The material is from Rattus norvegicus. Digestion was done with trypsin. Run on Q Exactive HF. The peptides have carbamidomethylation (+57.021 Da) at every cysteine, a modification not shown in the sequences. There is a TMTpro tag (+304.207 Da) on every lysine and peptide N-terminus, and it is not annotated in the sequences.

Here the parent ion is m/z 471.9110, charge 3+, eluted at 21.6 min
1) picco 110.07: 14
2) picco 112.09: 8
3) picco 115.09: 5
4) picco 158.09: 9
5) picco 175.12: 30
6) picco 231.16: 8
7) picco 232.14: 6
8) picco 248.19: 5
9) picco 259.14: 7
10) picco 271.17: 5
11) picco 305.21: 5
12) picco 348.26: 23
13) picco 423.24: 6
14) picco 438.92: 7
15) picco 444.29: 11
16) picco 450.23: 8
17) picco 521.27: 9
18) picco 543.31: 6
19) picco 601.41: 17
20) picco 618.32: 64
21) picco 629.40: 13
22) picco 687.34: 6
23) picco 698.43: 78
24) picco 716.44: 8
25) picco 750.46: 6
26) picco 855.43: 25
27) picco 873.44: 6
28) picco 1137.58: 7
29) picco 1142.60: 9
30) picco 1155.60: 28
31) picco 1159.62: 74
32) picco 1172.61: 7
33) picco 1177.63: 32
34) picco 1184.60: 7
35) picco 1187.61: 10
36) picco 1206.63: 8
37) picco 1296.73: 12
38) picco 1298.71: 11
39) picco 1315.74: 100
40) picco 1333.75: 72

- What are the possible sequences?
  RPAS(ph)PASSTR
Confidence: confident, 99%

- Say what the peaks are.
    175.12 y1
  450.23 y4
  521.27 y5
  618.32 y6
  231.16 b1(2+)
  629.40 b3
  158.09 y1-17
  259.14 y2-17
  687.34 y7-98
  855.43 y9-98
  271.17 b2-17(2+)
  698.43 b4-98
  601.41 a3
  112.09 Imm-R-17
  305.21 cleaved tag